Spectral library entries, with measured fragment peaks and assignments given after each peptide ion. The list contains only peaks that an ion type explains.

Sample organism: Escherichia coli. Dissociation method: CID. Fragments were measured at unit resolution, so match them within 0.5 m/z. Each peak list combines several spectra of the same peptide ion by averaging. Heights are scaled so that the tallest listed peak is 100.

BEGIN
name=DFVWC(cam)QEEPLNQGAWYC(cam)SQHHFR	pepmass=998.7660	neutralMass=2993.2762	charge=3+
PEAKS
(548.2,5)[b4] (567.8,5)[y8 2+] (660.9,8)[y9 2+] (724.9,9)[y11 2+] (816.4,6)[y19 3+] (846.0,12)[y13 2+] (878.5,52)[y20 3+] (911.5,17)[y21 3+]
(951.0,100)[y15 2+] (1015.5,6)[y16 2+] (1080.0,34)[y17 2+] (1135.9,13)[b18 2+] (1144.0,23)[y18 2+] (1215.2,13)[y19-H2O 2+] (1224.0,59)[y19 2+] (1317.0,52)[y20 2+]
(1366.8,5)[y21 2+]
END
Confidence: 99%

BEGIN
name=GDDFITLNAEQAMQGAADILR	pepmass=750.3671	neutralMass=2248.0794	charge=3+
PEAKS
(516.2,58)[y4] (548.2,38)[b5] (587.2,56)[y5 or y11 2+] (638.2,25)[b12 2+] (658.3,31)[y6] (687.3,39)[y13 2+] (715.3,100)[y7] (716.4,38)[y7 M+1]
(796.5,30)[b15 2+] (831.9,23)[b16 2+] (843.4,60)[y8] (844.5,20)[y8 M+1] (851.5,68)[y16 2+] (859.3,18)[b8-NH3] (867.2,30)[b17 2+] (876.2,22)[b8]
(908.1,19)[y17 2+] (981.4,32)[y18 2+ or b19 2+] (1038.0,32)[b20 2+] (1039.5,17)[y19 2+]
END
Confidence: 99%

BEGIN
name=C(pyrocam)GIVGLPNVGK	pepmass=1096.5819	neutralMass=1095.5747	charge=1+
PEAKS
(470.1,30)[b5] (496.2,10)[y5-H2O] (497.2,11)[y5-NH3] (514.3,100)[y5] (515.3,1)[y5 M+1] (583.2,11)[b6] (627.4,4)[y6] (684.3,22)[y7]
(783.4,12)[y8] (893.3,20)[b9]
END
Confidence: 99%

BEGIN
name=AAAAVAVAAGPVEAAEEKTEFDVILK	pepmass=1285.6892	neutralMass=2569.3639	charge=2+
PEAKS
(455.2,27)[b6 or y4-NH3] (526.0,27)[a7] (554.2,31)[b7] (597.2,17)[a8] (625.1,24)[b8] (696.2,19)[b9] (938.2,20)[y17 2+] (964.4,20)[y8]
(973.7,22)[y18 2+] (1009.3,19)[y19 2+] (1092.5,28)[y9] (1094.2,28)[y21 2+] (1221.6,15)[y10] (1350.6,16)[y11] (1421.4,24)[y12] (1422.5,17)[y12 M+1]
(1492.5,36)[y13] (1493.3,20)[y13 M+1] (1621.5,23)[y14] (1622.6,16)[y14 M+1] (1817.6,85)[y16] (1819.7,41)[b20-NH3] (1857.7,15)[y17-NH3] (1874.6,93)[y17]
(1875.7,100)[y17 M+1] (1945.8,48)[y18]
END
Confidence: 99%

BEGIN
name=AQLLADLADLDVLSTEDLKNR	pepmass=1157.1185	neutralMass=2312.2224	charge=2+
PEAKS
(530.5,54)[y4] (594.2,16)[b6-H2O] (645.6,13)[y11 2+ or y5] (774.5,18)[y6] (778.5,18)[b8-H2O] (911.4,15)[b9] (945.4,20)[y8-NH3] (962.5,56)[y8]
(1075.6,100)[y9] (1076.7,17)[y9 M+1] (1121.5,15)[b11-H2O or y20 2+] (1139.5,36)[b11] (1238.7,29)[b12] (1289.7,54)[y11] (1290.8,42)[y11 M+1] (1420.7,14)[b14-H2O]
(1517.7,70)[y13] (1518.8,43)[y13 M+1] (1588.8,54)[y14] (1590.0,16)[y14 M+1] (1702.0,46)[y15]
END
Confidence: 99%